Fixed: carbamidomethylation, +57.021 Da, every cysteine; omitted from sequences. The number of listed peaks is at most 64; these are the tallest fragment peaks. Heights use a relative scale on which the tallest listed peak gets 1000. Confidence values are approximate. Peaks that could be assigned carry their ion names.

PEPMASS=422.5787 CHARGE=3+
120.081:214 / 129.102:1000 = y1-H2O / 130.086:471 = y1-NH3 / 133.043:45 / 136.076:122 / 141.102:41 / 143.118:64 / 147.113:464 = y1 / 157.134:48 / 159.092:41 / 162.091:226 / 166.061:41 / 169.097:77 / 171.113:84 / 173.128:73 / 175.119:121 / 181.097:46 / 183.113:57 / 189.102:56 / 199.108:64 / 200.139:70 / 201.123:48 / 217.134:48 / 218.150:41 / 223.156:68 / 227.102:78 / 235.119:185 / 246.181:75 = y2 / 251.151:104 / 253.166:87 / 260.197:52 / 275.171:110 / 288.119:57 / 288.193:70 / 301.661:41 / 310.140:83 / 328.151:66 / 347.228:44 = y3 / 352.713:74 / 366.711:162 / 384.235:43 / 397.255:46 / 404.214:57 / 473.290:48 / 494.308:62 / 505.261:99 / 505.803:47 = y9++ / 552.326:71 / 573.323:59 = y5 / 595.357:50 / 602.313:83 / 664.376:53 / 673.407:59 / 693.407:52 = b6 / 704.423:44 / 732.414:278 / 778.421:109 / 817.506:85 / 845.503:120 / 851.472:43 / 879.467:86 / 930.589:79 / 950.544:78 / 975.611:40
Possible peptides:
1. [Acetyl]-VNIRPAPETVK - strong, 85%
Modifications: acetylation on the N-terminus | Molecular formula: C56H96N16O17 | Monoisotopic mass: 1264.7139 Da | Explained intensity: 33% | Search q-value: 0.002 | Order taken from the database: V1-N2, I3-A6, P7-E8

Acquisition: Peptides were produced with trypsin as the protease. The spectra were recorded on Q Exactive.